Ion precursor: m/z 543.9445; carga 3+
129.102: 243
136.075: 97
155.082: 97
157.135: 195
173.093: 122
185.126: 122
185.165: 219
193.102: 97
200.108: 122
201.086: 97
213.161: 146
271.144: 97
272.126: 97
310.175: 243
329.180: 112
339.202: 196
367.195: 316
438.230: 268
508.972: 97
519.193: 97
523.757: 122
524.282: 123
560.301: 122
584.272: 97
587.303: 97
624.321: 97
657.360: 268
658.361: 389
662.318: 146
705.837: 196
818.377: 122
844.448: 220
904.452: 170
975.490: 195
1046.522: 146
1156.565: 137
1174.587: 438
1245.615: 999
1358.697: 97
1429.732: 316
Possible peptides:
- EAALAQAATNEADRAK (prob. 0.90)
Formula: C66H112N22O26
Precursor error: -0.1 ppm
Intensity explained: 50%
Precursor neutral mass: 1628.812 Da
Order not shown by the fragments: E1-A2, T9-K16
Matched peaks:
* 129.102 = y1-H2O+
* 173.093 = a2+
* 201.086 = b2+
* 272.126 = b3+
* 367.195 = b4-H2O+
* 438.230 = b5-H2O+
* 523.757 = y10++
* 904.452 = y8+
* 975.490 = y9+
* 1046.522 = y10+
* 1156.565 = y11-H2O+
* 1174.587 = y11+
* 1245.615 = y12+
* 1358.697 = y13+
* 1429.732 = y14+

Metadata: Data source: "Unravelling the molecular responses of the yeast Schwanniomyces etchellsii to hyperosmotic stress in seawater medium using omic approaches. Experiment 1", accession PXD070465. Conditions of this sample: organism: Schwanniomyces etchellsii; strain: CECT 11406; material: yeast cells. Digestion protease: trypsin. Tandem mass spectra were obtained on TripleTOF 6600+.